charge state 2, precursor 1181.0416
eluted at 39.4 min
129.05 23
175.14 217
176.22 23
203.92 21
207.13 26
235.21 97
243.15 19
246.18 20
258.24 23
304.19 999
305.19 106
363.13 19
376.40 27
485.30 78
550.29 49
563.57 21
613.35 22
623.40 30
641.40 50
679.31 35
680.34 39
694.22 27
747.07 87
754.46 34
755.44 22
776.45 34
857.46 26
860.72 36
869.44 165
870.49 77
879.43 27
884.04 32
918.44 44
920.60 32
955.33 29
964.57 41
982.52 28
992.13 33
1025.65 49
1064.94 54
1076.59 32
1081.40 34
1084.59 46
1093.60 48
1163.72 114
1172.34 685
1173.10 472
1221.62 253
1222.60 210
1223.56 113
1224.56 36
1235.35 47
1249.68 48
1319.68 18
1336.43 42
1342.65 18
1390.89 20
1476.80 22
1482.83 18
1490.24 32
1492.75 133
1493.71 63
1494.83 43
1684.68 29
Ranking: {"PHYGSVLDNERLTAEEMDER": "very high"}
Mods: none
Elemental formula: C98H153N29O37S
Theoretical neutral mass: 2360.0703 Da
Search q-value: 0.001
From protein: Ras GTPase-activating-like protein IQGAP1 (IQGAP1, P46940)
Residues: 15-34
Taxon: Homo sapiens
Fragment matches:
129.05 23 unknown
175.14 217 y1
176.22 23 unknown
203.92 21 unknown
207.13 26 a2
235.21 97 b2
243.15 19 unknown
246.18 20 unknown
258.24 23 unknown
304.19 999 y2
305.19 106 unknown
363.13 19 unknown
376.40 27 unknown
485.30 78 unknown
550.29 49 y4
563.57 21 unknown
613.35 22 a6
623.40 30 b6-H2O
641.40 50 b6
679.31 35 y5
680.34 39 unknown
694.22 27 unknown
747.07 87 y12 2+
754.46 34 b7
755.44 22 unknown
776.45 34 unknown
857.46 26 unknown
860.72 36 unknown
869.44 165 b8
870.49 77 b8 M+1
879.43 27 y7
884.04 32 unknown
918.44 44 unknown
920.60 32 unknown
955.33 29 unknown
964.57 41 unknown
982.52 28 y17 2+
992.13 33 unknown
1025.65 49 unknown
1064.94 54 unknown
1076.59 32 y9-NH3
1081.40 34 unknown
1084.59 46 a10
1093.60 48 y9
1163.72 114 unknown
1172.34 685 p-H2O 2+
1173.10 472 unknown
1221.62 253 unknown
1222.60 210 unknown
1223.56 113 unknown
1224.56 36 unknown
1235.35 47 unknown
1249.68 48 y10
1319.68 18 unknown
1336.43 42 unknown
1342.65 18 unknown
1390.89 20 unknown
1476.80 22 unknown
1482.83 18 b13
1490.24 32 unknown
1492.75 133 y12
1493.71 63 y12 M+1
1494.83 43 unknown
1684.68 29 unknown

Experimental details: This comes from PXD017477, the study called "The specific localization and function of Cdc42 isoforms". Material from Homo sapiens was analysed. Experimental condition: strain: HEK; material: cell lysate; extract: GFP-Trap immunoprecipitation, on-bead trypsin/LysC digest; time: 2 days after transfection. Digestion enzyme: trypsin. The instrument was Orbitrap Fusion, and the fragmentation method was HCD. Fragment tolerance: 0.5 m/z.